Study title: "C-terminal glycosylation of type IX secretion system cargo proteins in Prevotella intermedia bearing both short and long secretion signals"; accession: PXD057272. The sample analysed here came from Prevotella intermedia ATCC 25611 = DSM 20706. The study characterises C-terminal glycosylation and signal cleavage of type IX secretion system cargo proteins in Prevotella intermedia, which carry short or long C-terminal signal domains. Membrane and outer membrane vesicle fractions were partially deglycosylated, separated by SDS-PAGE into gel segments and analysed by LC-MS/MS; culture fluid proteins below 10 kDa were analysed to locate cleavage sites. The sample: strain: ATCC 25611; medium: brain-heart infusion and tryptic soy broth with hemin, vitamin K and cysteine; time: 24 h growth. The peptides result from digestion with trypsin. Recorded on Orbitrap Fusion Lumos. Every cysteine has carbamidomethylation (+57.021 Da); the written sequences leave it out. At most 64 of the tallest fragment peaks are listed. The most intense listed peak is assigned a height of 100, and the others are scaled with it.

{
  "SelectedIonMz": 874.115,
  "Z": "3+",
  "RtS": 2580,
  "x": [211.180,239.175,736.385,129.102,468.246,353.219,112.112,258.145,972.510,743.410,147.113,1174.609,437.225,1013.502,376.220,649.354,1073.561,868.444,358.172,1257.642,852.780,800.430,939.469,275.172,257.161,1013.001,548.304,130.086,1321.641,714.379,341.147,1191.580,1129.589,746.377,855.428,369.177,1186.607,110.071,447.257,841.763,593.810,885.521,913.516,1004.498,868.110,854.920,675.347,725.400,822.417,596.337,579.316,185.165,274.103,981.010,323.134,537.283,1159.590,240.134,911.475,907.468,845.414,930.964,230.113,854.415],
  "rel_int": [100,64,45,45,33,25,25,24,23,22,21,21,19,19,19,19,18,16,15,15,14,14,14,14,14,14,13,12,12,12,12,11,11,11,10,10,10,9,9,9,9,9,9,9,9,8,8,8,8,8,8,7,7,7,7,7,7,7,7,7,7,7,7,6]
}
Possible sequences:
1) LNNAWFVFDTLGLAFFTIAGM[Oxidation]QK	probable
Modified residues: oxidation on M21; Elemental formula: C125H182N28O32S; Calculated monoisotopic mass: 2619.3196 Da; Explained intensity: 21%; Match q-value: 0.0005; Order taken from the database: L1-F6, F8-L11, G12-L13, A14-F15, F16-M21
Peaks accounted for: 129.10: y1-H2O | 130.09: y1-NH3 | 147.11: y1 | 257.16: y2-H2O | 258.15: y2-NH3 | 275.17: y2 | 746.38: b6 | 845.41: b7 | 852.78: precursor-CH4SO³⁺ | 868.11: precursor-H2O³⁺ | 868.44: precursor-NH3³⁺ | 911.48: y8 | 1129.59: y10 | 1321.64: b11